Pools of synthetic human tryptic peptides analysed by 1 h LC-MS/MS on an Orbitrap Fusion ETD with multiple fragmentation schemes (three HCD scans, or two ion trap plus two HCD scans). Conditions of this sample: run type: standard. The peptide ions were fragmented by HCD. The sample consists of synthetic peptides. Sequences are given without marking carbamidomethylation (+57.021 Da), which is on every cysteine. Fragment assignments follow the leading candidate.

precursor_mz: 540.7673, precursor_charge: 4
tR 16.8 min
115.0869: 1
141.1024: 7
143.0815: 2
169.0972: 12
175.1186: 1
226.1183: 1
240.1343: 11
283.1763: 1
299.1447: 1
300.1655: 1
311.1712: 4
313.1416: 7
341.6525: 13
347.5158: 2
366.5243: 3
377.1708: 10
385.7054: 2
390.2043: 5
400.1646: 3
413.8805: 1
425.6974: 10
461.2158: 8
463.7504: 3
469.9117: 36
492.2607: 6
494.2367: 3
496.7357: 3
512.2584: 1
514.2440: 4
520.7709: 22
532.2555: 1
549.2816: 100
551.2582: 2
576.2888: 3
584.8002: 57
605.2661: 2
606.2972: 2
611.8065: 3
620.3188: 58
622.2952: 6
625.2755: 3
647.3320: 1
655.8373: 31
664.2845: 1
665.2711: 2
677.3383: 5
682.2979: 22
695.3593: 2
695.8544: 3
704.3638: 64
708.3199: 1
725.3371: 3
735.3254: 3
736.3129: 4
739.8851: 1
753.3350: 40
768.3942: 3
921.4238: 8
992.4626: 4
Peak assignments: 115.0869 = int AA-28, 141.1024 = int AP-28, 143.0815 = int AA, 169.0972 = int AP, 175.1186 = y1, 226.1183 = int PQ, 240.1343 = int APA, 311.1712 = int APAA, 347.5158 = y11^3, 366.5243 = y12^3, 385.7054 = y7^2, 400.1646 = b5, 413.8805 = y14^3, 463.7504 = y9^2, 469.9117 = y16^3, 492.2607 = y10^2, 494.2367 = int PGGGPQ, 512.2584 = y11-17^2, 520.7709 = y11^2, 549.2816 = y12^2, 576.2888 = y13-17^2, 584.8002 = y13^2, 611.8065 = y14-17^2, 620.3188 = y14^2, 625.2755 = b7, 655.8373 = y15^2, 664.2845 = b8-18, 665.2711 = b8-17, 682.2979 = b8, 695.3593 = y16-18^2, 695.8544 = y16-17^2, 704.3638 = y16^2, 725.3371 = a9, 735.3254 = b9-18, 736.3129 = b9-17, 739.8851 = y17^2, 753.3350 = b9, 768.3942 = y18^2, 921.4238 = b11, 992.4626 = b12
Leading candidate: MPGGGPQGAPAAAGGGGVSHRAGSR - possible or PMGGGPQGAPAAAGGGGVSHRAGSR - possible
The peaks leave doubt about the order of one residue pair.
Observed mass: 2159.040 Da